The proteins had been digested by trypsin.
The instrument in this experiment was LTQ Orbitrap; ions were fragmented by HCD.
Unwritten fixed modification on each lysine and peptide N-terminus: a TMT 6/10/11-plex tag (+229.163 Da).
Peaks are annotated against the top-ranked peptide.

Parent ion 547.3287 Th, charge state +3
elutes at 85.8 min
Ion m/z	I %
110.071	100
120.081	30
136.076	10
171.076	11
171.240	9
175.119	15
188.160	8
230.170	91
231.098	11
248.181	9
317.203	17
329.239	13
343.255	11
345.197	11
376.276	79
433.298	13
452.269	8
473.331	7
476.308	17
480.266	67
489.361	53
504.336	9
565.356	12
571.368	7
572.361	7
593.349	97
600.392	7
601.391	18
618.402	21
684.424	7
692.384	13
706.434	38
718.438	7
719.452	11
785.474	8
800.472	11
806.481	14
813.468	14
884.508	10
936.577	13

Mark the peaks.
593.349: b3; 230.170: cleaved tag; 376.276: y1; 480.266: b2; 489.361: y2; 706.434: b4; 618.402: y3; 317.203: b1; 806.481: y5; 565.356: a3; 719.452: y4; 231.098: internal-TE; 136.076: Y immonium; 452.269: a2; 600.392: y3-18

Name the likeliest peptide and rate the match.
SYLLQSTELK (0.99)

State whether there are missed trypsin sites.
There are none.